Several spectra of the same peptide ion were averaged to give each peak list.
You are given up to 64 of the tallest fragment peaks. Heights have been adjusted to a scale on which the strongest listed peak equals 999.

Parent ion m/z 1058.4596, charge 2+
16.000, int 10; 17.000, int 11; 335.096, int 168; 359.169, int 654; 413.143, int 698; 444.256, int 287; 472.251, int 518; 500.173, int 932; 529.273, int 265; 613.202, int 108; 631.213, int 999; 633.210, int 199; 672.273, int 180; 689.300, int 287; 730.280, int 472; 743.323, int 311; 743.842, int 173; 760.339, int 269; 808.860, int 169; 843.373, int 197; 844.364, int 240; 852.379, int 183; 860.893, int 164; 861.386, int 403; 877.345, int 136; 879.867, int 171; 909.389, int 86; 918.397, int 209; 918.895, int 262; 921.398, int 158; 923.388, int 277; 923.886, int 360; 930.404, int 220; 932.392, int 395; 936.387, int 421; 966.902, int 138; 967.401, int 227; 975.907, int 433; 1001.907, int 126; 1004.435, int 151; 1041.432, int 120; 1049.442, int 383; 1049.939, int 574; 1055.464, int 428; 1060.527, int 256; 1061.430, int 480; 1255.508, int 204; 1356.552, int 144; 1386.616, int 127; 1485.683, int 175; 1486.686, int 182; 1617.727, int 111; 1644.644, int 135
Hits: {"LMNLGC(+57.02)ATGHPSFVMSC(+57.02)SF": 0.99}
Mods: carbamidomethylation on C6 and carbamidomethylation on C17
Elemental formula: C90H138N24O27S4
Cleavages seen: 17 of 18
Explained peaks:
int SC(+57.02)S: 335.10
b3: 359.17
y3: 413.14
a4: 444.26
b4: 472.25
y4: 500.17
b5: 529.27
y5-H2O: 613.20
y5: 631.21
b6-NH3: 672.27
b6: 689.30
y6: 730.28
b7: 760.34
b15++: 808.86
b8-H2O: 843.37
b8-NH3: 844.36
b16++: 852.38
b8: 861.39
y7: 877.35
b9: 918.40
b17-H2O++: 923.39
b17-NH3++: 923.89
b17++: 932.39
y17++: 936.39
b18-H2O++: 966.90
b18-NH3++: 967.40
b18++: 975.91
y18++: 1001.91
parent-H2O++: 1049.44
parent-NH3++: 1049.94
b10: 1055.46
y9: 1061.43
y11: 1255.51
y12: 1356.55
b13: 1386.62
b14: 1485.68
b14 M+1: 1486.69
y15: 1644.64

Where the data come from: The sample originates from Zea mays. MS2 fragmentation method: CID.